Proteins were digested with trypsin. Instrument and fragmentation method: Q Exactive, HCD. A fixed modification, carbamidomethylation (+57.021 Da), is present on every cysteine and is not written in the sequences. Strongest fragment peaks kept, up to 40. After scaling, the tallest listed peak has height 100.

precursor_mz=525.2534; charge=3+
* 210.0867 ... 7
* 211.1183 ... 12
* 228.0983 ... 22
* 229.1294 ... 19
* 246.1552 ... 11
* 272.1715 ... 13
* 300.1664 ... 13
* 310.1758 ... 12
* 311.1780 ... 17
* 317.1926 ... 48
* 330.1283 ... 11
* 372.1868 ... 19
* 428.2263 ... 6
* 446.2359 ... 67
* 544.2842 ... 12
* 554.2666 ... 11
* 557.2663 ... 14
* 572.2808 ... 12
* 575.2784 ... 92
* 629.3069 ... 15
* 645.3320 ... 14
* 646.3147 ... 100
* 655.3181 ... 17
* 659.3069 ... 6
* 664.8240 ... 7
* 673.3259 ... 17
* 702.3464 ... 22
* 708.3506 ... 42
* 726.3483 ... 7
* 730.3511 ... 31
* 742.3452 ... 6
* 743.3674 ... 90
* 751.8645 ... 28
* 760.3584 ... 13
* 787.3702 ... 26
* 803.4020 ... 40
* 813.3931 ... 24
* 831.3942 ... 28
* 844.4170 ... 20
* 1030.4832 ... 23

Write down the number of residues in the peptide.
The peptide is 16 residues long.

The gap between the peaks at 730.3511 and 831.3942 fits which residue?
The gap comes to 101.0431. The residue that fits is threonine (T), residue mass 101.0477.

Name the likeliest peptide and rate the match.
ASSAARGETPAEEAAR - 90%

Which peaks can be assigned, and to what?
| m/z | ion |
|---|---|
| 228.0983 | b3-H2O |
| 229.1294 | y2-NH3 |
| 246.1552 | y2 |
| 300.1664 | y3-NH3 |
| 317.1926 | y3 |
| 330.1283 | internal AEE |
| 372.1868 | y7(2+) |
| 428.2263 | y4-H2O |
| 446.2359 | y4 |
| 544.2842 | b6 |
| 557.2663 | y5-H2O |
| 575.2784 | y5 |
| 629.3069 | y12(2+) |
| 646.3147 | y6 |
| 664.8240 | y13(2+) |
| 708.3506 | y14(2+) |
| 726.3483 | y7-NH3 |
| 730.3511 | b8 |
| 743.3674 | y7 |
| 751.8645 | y15(2+) |
| 803.4020 | a9 |
| 813.3931 | b9-H2O |
| 831.3942 | b9 |
| 844.4170 | y8 |
| 1030.4832 | y10 |

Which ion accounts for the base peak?
m/z 646.3147 = y6; the last 6 residues (AEEAAR), charge 1+.

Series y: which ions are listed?
y2, y3, y4, y5, y6, y7, y8, y10, y12, y13, y14 and y15.

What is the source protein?
PDZ domain-containing protein (LMXM_12_1120, E9AP12), residues 481 to 496.